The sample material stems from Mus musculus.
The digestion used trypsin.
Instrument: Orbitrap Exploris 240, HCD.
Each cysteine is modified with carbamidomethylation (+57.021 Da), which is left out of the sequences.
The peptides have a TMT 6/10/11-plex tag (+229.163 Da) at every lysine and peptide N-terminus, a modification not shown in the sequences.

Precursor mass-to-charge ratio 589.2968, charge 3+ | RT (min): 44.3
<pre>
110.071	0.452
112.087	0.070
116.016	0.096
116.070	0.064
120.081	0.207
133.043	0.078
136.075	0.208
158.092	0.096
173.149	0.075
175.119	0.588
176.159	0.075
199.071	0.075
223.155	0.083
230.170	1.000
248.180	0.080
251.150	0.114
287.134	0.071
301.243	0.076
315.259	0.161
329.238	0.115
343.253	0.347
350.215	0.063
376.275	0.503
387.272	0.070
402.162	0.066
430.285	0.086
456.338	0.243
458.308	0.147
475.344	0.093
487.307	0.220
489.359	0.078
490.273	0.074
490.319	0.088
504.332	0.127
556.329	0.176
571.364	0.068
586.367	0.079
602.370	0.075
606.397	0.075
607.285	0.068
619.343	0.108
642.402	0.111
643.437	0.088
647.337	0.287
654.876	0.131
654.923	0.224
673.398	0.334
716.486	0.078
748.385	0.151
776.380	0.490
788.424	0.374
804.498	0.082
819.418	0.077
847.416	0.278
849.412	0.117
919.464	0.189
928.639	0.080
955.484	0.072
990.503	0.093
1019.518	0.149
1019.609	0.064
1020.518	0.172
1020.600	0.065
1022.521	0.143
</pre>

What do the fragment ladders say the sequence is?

Precursor record: m/z 589.2968 | charge 3+ | neutral mass 1764.869 Da.

The y series goes from the C-terminus, and its starting value is water plus a proton (19.018):
y1 175.119: +156.101 = R
y3 387.272: +212.153 = a gap, perhaps L/I + V
y4 458.308: +71.036 = A
y5 586.367: +128.059 = Q
y6 673.398: +87.031 = S
y7 788.424: +115.026 = D
y8 919.464: +131.040 = M
y9 990.503: +71.039 = A
Last y -> MH+ (whole peptide): 775.37 = residues left unassigned

Take a proton (1.007) as the start and read the b series from the N-terminus:
b1 343.253: +342.246 = L/I with the terminal +229.16
b2 430.285: +87.032 = S
b3 487.307: +57.022 = G
b4 647.337: +160.030 = C(+57.02)
b5 776.380: +129.043 = E
b6 847.416: +71.036 = A

Partial sequence: LSGCEAMDSQA[212.153]R. Mass does not tell L from I, so L stands for either.

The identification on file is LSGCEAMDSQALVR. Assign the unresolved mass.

- LV: calculated 212.152, observed 212.153
Calculated mass 1764.870 Da; observed 1764.869 Da.

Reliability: 0.99
Marked peaks:
ion	m/z
immonium R-NH3	112.087
immonium C(cam)	133.043
y1-NH3	158.092
y1	175.119
whole tag	230.170
internal-SQA	287.134
a1	315.259
b1	343.253
y3	387.272
internal-DSQA	402.162
b2	430.285
y4	458.308
b3	487.307
y5	586.367
a4	619.343
b4	647.337
y6	673.398
a5	748.385
b5	776.380
y7	788.424
a6	819.418
b6	847.416
y8	919.464
y9	990.503